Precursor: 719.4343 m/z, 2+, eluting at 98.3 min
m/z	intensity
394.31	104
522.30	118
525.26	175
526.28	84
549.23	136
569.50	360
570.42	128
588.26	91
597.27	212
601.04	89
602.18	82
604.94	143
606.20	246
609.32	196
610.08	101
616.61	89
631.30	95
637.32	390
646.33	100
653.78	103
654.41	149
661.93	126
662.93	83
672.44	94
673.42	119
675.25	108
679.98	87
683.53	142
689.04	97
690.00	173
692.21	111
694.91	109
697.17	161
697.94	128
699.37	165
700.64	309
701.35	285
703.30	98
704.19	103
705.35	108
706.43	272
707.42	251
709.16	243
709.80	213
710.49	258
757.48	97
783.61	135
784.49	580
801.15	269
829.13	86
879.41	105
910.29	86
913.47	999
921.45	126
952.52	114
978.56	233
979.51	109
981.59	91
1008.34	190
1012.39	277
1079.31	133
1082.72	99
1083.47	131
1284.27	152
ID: ILQAVEFPFLVR[Label:13C(6)]
Confidence: confident
Error: +3.7 ppm
Matched intensity: 28%
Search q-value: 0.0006
From protein: cAMP-dependent protein kinase catalytic subunit beta (Prkacb, P68181)
Species: Mus musculus
Order not shown by the fragments: I1-Q3, P8-R12
Peaks accounted for: 637.32 -> y5 | 784.49 -> y6 | 913.47 -> y7 | 1012.39 -> y8 | 1083.47 -> y9 | 525.26 -> b5 | 654.41 -> b6 | 522.30 -> y4-H2O | 710.49 -> precursor-H2O 2+

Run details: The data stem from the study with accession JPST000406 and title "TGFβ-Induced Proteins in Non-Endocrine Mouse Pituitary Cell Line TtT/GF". The origin of the sample is Mus musculus. The peptides come from proteins digested with trypsin. Analysis was carried out on LTQ Orbitrap. Expect fragment mass errors of up to 0.5 m/z.